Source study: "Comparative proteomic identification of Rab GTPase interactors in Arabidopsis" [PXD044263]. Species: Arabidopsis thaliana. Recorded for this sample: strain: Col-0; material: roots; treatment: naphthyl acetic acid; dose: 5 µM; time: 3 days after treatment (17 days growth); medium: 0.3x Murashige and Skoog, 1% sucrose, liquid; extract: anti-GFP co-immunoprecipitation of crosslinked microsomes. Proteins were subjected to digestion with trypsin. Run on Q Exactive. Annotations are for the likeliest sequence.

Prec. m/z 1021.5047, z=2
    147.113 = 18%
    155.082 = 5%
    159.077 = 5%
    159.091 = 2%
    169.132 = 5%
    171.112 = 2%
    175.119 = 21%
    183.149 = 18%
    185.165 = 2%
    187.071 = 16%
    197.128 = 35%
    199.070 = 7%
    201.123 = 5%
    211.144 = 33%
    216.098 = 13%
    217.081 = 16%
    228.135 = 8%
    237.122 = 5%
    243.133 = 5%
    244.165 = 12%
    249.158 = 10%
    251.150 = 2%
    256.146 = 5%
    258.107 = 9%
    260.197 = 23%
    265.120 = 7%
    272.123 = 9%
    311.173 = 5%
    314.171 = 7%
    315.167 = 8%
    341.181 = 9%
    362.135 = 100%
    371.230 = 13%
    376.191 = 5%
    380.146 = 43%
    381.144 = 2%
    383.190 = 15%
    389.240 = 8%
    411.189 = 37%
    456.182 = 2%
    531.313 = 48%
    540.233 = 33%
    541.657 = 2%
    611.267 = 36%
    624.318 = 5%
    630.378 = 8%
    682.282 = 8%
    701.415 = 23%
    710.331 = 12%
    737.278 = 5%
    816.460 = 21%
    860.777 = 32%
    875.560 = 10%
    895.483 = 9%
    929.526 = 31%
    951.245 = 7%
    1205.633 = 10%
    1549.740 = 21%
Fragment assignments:
147.11  y1
260.20  y2
389.24  y3
531.31  y5
630.38  y6
701.42  y7
816.46  y8
929.53  y9
1205.63  y11
217.08  b2
380.15  b3
371.23  y3-H2O
199.07  b2-H2O
362.14  b3-H2O
159.08  DA-CO internal
171.11  AV internal
187.07  DA internal
216.10  NT internal
228.14  LN internal
237.12  TY-CO internal
243.13  EL internal
265.12  TY internal
272.12  AAE internal
314.17  AEL internal
Candidate: DTYLNTEEFIDAVAAELK, almost certain
Modified residues: none
Calculated mass: 2040.9892 Da
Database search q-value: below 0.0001
Neutral mass: 2040.995 Da
Order not fixed by the main ion series: D1-T2, L4-E7, E8-F9